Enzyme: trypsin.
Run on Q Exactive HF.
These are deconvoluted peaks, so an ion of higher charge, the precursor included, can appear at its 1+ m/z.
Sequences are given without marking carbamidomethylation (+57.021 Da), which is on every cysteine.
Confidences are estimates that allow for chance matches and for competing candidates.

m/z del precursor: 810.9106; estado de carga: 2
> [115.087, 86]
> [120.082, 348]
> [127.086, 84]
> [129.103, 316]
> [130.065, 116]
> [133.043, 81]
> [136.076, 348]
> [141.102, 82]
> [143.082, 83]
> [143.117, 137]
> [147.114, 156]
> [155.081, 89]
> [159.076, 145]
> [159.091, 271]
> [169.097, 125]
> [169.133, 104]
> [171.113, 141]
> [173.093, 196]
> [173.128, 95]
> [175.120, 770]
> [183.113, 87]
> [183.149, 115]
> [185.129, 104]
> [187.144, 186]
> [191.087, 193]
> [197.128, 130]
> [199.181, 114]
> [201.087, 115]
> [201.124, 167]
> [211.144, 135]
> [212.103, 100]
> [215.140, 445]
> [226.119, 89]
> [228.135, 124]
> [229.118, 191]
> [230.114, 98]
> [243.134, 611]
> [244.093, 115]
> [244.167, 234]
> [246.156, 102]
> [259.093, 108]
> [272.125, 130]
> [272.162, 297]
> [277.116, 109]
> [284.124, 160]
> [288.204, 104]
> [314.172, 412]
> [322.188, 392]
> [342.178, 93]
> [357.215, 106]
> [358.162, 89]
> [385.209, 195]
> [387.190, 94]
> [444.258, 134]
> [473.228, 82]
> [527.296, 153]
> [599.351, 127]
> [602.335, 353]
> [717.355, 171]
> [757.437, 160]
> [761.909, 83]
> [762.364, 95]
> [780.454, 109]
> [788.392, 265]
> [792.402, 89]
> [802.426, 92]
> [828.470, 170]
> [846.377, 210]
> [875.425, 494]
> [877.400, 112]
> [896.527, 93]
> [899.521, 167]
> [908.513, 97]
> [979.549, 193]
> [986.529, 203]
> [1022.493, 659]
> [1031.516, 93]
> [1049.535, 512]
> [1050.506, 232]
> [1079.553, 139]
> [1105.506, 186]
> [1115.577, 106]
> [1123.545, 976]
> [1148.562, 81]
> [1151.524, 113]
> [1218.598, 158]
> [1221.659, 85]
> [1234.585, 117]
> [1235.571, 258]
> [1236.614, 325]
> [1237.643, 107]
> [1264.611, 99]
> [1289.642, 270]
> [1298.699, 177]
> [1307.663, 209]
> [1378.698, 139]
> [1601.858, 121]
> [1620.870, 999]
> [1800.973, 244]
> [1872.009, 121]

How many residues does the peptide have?
The peptide is 15 residues long.

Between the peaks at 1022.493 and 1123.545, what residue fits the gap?
Difference 101.052, in line with threonine (T) (residue mass 101.048).

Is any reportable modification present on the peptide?
None to report.

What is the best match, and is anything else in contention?
LEAALTFSADENLAR (prob. 0.90)

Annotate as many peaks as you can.
| m/z | ion |
|---|---|
| 120.082 | imm F |
| 175.120 | y(1) |
| 215.140 | a(2) |
| 243.134 | b(2) |
| 246.156 | y(2) |
| 272.125 | internal EAA |
| 314.172 | b(3) |
| 357.215 | a(4) |
| 385.209 | b(4) |
| 602.335 | y(5) |
| 717.355 | y(6) |
| 788.392 | y(7) |
| 875.425 | y(8) |
| 1022.493 | y(9) |
| 1123.545 | y(10) |
| 1148.562 | b(11) |
| 1236.614 | y(11) |
| 1289.642 | y(12)-18 |
| 1307.663 | y(12) |
| 1378.698 | y(13) |